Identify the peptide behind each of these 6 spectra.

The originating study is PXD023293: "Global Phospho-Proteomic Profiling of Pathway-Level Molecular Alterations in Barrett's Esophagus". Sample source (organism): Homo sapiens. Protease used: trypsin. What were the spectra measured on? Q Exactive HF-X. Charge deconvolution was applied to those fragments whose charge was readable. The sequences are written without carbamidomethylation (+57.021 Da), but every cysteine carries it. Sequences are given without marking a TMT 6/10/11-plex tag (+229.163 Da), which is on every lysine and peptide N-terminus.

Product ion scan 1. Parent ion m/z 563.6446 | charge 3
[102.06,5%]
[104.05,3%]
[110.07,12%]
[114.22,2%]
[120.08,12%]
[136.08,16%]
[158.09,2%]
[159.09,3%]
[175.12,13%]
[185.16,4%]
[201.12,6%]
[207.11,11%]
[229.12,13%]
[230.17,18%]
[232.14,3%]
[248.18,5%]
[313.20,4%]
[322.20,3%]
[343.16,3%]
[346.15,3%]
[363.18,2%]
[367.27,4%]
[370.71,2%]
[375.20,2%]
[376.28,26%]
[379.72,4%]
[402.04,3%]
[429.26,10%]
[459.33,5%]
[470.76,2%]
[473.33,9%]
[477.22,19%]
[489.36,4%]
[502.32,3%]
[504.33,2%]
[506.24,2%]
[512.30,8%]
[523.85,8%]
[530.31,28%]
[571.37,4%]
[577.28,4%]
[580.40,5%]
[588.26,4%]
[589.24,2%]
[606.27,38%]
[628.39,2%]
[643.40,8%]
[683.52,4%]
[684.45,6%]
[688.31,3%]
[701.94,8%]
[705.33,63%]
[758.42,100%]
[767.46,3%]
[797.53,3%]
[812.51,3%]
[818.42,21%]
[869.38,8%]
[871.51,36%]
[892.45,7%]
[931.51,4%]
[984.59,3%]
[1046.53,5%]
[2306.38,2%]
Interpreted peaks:
mz,ion
175.12,y1
232.14,y2
363.18,y3
477.22,y4
606.27,y5
705.33,y6
818.42,y7
931.51,y8
1046.53,y9
429.26,b3
530.31,b4
643.40,b5
758.42,b6
871.51,b7
984.59,b8
158.09,y1-NH3
346.15,y3-NH3
588.26,y5-H2O
589.24,y5-NH3
688.31,y6-NH3
512.30,b4-H2O
502.32,a4
201.12,internal LD-CO
229.12,internal LD
343.16,internal VEN
102.06,imm(E)
104.05,imm(M)
230.17,tag ion
Top hit: AGATLDLLVENMGR
Conf.: 0.99
Mods: only the fixed ones | Intensity explained: 68% | Taxon: Homo sapiens

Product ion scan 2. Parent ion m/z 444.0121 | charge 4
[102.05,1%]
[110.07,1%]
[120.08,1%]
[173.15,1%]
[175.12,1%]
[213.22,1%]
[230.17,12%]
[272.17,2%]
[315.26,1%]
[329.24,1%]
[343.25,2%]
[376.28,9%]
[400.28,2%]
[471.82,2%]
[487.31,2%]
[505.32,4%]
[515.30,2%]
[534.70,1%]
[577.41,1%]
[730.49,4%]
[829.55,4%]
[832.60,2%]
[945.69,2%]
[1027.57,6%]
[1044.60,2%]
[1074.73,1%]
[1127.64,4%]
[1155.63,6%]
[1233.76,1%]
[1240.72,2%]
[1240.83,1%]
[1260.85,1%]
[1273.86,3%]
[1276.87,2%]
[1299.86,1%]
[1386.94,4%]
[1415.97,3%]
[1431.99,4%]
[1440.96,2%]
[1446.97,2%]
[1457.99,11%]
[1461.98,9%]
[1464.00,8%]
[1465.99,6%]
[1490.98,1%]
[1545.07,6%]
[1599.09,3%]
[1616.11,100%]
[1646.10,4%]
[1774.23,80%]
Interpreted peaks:
mz,ion
376.28,y1
505.32,y2
329.24,b1
400.28,b2
515.30,b3
1027.57,b7
1155.63,b8
1240.72,y8-H2O
487.31,a3
1127.64,a8
102.05,imm(E)
230.17,tag ion
Top hit: VADQLRDQLEK
Conf.: 0.90
Mods: only the fixed ones | Intensity explained: 16% | Taxon: Homo sapiens

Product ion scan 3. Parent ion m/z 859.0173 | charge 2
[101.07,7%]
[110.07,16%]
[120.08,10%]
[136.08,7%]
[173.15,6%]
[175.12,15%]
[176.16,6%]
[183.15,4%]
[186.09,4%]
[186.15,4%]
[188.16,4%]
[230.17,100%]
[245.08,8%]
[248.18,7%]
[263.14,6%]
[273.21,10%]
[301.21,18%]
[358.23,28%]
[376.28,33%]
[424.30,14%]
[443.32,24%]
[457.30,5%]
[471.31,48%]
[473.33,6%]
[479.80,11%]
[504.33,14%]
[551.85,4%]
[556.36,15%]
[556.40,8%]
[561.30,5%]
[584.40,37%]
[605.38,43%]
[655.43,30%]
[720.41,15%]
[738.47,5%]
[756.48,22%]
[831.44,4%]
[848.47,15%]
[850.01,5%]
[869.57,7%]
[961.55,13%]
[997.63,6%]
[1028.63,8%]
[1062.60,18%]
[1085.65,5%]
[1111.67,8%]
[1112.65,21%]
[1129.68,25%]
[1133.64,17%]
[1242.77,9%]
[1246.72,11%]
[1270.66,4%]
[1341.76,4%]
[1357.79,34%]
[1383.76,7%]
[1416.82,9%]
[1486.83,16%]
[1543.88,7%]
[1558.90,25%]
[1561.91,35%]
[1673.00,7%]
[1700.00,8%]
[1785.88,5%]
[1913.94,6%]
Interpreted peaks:
mz,ion
376.28,y1
504.33,y2
605.38,y3
720.41,y4
848.47,y5
961.55,y6
1062.60,y7
1133.64,y8
1246.72,y9
1416.82,y11
301.21,b1
358.23,b2
471.31,b3
584.40,b4
655.43,b5
756.48,b6
869.57,b7
997.63,b8
1112.65,b9
1341.76,b11
831.44,y5-NH3
738.47,b6-H2O
273.21,a1
443.32,a3
556.40,a4
850.01,prec-H2O++
101.07,imm(Q)
230.17,tag ion
Top hit: AGLLATLQDTQK
Conf.: 0.99
Mods: only the fixed ones | Intensity explained: 61% | Taxon: Homo sapiens

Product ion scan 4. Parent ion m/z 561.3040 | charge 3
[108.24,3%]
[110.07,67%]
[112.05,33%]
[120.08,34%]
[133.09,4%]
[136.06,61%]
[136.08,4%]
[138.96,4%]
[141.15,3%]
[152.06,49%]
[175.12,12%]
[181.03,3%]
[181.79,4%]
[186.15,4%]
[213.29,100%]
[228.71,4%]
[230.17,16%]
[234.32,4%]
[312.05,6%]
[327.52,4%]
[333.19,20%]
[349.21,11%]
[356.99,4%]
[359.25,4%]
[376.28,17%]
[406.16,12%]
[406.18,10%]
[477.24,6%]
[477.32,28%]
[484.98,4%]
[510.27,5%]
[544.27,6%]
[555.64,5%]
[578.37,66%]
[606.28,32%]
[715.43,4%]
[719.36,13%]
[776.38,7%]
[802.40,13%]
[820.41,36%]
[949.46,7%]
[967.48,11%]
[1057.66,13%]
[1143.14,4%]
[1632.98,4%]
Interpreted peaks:
mz,ion
376.28,y1
477.32,y2
578.37,y3
715.43,y4
477.24,b2
606.28,b3
719.36,b4
820.41,b5
967.48,b6
359.25,y1-NH3
349.21,y4-H2O++
802.40,b5-H2O
949.46,b6-H2O
110.07,imm(H)
120.08,imm(F)
230.17,tag ion
Top hit: CSEITFHTTK
Conf.: 0.99
Mods: only the fixed ones | Intensity explained: 48% | Taxon: Homo sapiens

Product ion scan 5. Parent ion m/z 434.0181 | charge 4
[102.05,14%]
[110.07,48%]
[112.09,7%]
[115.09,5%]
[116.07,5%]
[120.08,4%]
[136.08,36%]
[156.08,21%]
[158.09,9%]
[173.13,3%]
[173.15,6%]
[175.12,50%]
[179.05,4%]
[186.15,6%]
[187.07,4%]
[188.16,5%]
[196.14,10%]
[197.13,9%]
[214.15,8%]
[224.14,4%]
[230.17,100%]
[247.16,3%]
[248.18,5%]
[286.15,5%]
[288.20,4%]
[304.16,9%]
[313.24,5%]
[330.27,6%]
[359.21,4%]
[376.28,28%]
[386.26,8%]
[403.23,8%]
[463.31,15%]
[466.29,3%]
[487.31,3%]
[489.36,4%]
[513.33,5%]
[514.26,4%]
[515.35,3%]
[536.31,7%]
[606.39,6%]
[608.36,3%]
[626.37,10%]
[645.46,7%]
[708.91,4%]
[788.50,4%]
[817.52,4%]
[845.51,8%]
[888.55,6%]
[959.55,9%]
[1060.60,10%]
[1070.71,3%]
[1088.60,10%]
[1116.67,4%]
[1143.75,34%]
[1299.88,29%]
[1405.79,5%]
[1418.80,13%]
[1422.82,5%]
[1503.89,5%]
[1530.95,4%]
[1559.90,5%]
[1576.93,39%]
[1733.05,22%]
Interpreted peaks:
mz,ion
175.12,y1
645.46,y3
888.55,y5
359.21,b1
845.51,b3
959.55,b4
1088.60,b5
158.09,y1-NH3
515.35,y2-NH3
817.52,a3
1060.60,a5
1733.05,prec
102.05,imm(E)
112.09,imm(R-NH3)
230.17,tag ion
Top hit: EKENELKR
Conf.: 0.99
Mods: only the fixed ones | Intensity explained: 36% | Taxon: Homo sapiens

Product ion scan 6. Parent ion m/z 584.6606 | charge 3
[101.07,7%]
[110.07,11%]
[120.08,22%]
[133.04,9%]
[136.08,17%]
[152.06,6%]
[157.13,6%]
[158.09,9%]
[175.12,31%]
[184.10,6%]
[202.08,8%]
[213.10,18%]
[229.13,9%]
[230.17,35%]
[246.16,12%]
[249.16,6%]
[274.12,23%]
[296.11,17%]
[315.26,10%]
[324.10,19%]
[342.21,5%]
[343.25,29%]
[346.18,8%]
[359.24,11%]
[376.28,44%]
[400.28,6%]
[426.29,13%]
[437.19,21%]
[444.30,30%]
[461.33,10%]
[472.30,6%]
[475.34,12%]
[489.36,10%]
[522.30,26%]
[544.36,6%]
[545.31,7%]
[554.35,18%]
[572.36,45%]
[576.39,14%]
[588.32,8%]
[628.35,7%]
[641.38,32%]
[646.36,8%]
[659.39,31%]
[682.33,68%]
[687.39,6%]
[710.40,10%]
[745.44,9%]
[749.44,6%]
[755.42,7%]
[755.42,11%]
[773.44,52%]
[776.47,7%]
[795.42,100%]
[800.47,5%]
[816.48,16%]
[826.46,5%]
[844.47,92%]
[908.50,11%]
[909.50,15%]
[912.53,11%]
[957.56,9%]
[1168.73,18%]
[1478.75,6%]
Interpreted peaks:
mz,ion
175.12,y1
246.16,y2
359.24,y3
522.30,y4
682.33,y5
795.42,y6
908.50,y7
343.25,b1
444.30,b2
572.36,b3
659.39,b4
773.44,b5
844.47,b6
957.56,b7
158.09,y1-NH3
229.13,y2-NH3
342.21,y3-NH3
426.29,b2-H2O
554.35,b3-H2O
641.38,b4-H2O
755.42,b5-H2O
826.46,b6-H2O
315.26,a1
544.36,a3
745.44,a5
816.48,a6
202.08,internal SN
274.12,internal LC
296.11,internal CY-CO
324.10,internal CY
437.19,internal LCY
101.07,imm(Q)
133.04,imm(C(cam))
136.08,imm(Y)
230.17,tag ion
Top hit: ITQSNAILCYIAR
Conf.: 0.99
Mods: only the fixed ones | Intensity explained: 74%